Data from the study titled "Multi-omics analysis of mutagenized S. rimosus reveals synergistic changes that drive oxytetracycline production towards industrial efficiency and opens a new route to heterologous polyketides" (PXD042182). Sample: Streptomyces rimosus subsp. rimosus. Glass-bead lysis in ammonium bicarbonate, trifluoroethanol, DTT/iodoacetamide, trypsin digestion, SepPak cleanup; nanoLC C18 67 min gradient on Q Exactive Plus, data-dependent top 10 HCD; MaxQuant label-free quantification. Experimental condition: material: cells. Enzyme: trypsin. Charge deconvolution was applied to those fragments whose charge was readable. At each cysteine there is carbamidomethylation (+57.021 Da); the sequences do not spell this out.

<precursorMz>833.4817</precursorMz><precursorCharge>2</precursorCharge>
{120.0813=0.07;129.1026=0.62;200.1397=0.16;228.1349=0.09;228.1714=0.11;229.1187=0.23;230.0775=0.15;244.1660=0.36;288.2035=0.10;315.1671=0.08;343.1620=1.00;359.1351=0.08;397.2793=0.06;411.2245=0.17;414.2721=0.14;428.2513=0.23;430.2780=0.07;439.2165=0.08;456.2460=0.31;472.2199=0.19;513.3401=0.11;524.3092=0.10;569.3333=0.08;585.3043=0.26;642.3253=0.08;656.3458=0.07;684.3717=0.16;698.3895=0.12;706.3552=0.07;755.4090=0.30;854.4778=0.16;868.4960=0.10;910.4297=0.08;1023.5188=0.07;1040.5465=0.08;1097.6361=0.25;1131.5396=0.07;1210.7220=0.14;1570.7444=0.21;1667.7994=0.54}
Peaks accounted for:
y2 +KP: 244.1660
y4 +AV: 414.2721
y5 +V: 513.3401
y10: 1097.6361
y11 +L: 1210.7220
b2 +ID: 229.1187
b3 +N: 343.1620
b4 +L: 456.2460
b5 +L: 569.3333
b9: 1040.5465
b4-NH3: 439.2165
b8-NH3: 910.4297
b9-NH3: 1023.5188
a3: 315.1671
a4: 428.2513
NL-CO internal: 200.1397
NL internal: 228.1349
VK internal: 228.1714
DN internal: 230.0775
GDW internal: 359.1351
LIVA internal: 397.2793
LGDW internal: 472.2199
Suggested sequence: IDNLLGDWLIVAVKP - high
PTMs: none | Formula: C79H128N18O21 | Precursor mass error: -0.8 ppm | Share of listed intensity explained: 55% | Bonds covered: 8 of 14 | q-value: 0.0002 | Source protein: Demethylspheroidene O-methyltransferase (crtF1, A0ABY3YU44) | Neutral mass: 1664.949 Da